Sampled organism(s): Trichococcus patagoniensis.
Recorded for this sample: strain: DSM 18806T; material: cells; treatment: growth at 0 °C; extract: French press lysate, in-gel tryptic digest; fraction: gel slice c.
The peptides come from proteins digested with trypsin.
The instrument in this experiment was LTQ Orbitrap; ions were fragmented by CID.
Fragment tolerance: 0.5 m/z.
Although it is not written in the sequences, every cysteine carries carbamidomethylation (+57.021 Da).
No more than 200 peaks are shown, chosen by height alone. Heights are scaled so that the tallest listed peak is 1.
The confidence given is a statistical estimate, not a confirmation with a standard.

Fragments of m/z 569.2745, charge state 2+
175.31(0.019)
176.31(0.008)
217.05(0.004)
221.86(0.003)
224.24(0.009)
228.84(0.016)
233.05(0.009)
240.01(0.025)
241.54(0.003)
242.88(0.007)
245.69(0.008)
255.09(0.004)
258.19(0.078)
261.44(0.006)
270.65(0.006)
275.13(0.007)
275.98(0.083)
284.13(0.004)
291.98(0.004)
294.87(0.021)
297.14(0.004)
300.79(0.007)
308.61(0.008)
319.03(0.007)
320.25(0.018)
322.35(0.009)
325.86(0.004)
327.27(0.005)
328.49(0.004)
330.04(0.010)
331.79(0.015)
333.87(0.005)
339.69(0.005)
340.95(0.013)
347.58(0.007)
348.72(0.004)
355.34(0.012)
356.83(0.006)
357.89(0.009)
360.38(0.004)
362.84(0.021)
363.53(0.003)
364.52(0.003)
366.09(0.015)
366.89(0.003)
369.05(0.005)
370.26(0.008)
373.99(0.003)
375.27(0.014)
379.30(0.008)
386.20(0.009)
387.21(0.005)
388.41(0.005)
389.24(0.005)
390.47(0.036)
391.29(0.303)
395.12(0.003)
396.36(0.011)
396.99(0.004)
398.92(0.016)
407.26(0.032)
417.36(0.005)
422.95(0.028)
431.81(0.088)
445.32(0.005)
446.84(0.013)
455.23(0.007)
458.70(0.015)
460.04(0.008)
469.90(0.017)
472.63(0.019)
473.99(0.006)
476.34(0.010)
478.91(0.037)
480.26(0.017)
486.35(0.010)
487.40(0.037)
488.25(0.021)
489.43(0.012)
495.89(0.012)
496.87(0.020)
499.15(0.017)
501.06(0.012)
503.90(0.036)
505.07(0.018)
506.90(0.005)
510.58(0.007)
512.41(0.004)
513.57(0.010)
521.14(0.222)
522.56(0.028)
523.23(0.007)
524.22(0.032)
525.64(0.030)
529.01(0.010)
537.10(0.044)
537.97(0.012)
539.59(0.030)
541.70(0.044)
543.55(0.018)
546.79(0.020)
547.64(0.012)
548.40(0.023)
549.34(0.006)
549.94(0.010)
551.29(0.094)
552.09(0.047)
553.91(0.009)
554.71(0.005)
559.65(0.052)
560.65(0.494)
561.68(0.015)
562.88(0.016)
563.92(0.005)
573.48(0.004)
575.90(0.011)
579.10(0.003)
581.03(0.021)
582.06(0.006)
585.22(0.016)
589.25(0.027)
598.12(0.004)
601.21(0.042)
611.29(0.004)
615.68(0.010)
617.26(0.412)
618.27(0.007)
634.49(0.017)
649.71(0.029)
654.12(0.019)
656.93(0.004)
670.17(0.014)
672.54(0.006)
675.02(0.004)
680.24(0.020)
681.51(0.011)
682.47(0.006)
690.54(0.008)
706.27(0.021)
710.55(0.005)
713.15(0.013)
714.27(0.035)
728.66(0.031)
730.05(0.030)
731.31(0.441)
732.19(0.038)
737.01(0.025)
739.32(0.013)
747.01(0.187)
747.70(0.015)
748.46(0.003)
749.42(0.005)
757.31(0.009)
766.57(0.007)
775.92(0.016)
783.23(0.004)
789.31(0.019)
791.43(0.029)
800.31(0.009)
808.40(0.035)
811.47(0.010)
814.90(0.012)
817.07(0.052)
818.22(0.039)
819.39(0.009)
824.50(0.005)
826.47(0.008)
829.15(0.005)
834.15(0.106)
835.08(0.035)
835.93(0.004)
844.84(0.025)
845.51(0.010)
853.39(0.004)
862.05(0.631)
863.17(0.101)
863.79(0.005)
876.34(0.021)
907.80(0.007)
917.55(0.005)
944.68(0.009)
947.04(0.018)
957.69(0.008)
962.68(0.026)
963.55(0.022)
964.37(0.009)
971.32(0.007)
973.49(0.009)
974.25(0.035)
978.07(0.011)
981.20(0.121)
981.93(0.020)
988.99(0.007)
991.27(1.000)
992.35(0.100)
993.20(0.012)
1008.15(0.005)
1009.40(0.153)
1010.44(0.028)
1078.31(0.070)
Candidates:
1. RYAPENMEK	0.99
Calculated monoisotopic mass: 1136.5284 Da | Error: +5.3 ppm | Matched intensity: 54% | Bonds covered: 6 of 8 | Protein's organism: Trichococcus patagoniensis | Stretches of unproven order: Y2-A3, P4-E5
Matched peaks:
b8: 991.27
b7: 862.05
b6: 731.31
b5: 617.26
b3: 391.29
y4: 521.14
y6: 747.01
y8: 981.20
a7: 834.15
b7 13C: 863.17
b8 13C: 992.35
b7²⁺: 431.81
y2: 275.98
b6 13C: 732.19
b8-NH3: 974.25
b6-NH3: 714.27
b5 13C: 618.27